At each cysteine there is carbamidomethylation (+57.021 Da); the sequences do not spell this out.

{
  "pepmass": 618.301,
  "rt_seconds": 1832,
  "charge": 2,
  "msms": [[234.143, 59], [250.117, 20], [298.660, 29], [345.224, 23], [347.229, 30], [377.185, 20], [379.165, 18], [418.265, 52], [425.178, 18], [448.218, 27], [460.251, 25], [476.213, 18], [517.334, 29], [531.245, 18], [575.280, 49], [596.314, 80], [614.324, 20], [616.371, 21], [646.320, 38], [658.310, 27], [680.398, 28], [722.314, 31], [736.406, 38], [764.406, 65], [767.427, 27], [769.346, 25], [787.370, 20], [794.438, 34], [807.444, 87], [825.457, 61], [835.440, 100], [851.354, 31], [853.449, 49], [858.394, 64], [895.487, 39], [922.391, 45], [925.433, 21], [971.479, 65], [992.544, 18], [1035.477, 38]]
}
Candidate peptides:
1. TVLAEM[+15.9949]DDLGR: confident
PTMs: oxidation on M6 | Molecular formula: C50H86N14O20S | Calculated monoisotopic mass: 1234.5864 Da | Precursor neutral mass: 1234.587 Da | Order taken from the database: T1-V2, L9-R11
Peak assignments: 345.224 is y3 | 460.251 is y4 | 575.280 is y5 | 722.314 is y6 | 851.354 is y7 | 858.394 is y8-CH4SO | 922.391 is y8 | 971.479 is y9-CH4SO | 1035.477 is y9

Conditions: Sample: Arabidopsis thaliana. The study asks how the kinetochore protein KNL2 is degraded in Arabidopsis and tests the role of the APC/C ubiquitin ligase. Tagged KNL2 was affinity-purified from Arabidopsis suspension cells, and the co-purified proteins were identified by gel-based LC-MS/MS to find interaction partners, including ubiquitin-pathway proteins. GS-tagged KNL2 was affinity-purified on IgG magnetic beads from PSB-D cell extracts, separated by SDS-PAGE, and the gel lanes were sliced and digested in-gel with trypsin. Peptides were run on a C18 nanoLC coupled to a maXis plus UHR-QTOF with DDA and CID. Recorded for this sample: extract: IgG bead affinity purification, in-gel tryptic digest. The protease used was trypsin. Mass spectrometer: maXis.